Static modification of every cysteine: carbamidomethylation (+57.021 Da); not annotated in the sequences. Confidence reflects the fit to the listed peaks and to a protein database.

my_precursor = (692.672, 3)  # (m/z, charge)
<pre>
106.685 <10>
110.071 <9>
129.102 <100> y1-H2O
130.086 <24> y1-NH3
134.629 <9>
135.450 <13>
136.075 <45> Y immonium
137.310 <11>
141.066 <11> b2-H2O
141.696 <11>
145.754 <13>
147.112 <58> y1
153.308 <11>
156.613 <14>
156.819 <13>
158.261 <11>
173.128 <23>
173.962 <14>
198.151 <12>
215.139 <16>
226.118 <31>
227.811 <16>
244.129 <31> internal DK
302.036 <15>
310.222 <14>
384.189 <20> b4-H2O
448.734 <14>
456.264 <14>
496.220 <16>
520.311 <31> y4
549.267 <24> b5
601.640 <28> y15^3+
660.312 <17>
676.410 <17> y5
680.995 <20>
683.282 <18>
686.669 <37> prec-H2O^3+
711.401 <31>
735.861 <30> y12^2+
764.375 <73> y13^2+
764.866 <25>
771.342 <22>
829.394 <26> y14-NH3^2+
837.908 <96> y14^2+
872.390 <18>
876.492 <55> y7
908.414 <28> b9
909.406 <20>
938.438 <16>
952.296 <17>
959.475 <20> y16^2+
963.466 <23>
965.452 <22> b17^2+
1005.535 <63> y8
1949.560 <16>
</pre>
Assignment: GTDKFGTSNYEAERPYLK
Certainty: high, 99%
Also possible: none in contention
Mods: none
Elemental formula: C92H138N24O31
Calculated mass: 2074.9960 Da
Explained intensity: 60%
Cleavages seen: 11 of 17
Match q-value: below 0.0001

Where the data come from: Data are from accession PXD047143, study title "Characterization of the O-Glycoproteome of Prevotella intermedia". Sample organism: Prevotella intermedia ATCC 25611 = DSM 20706. Digestion of the proteins employed trypsin. MS/MS acquired on Orbitrap Fusion Lumos.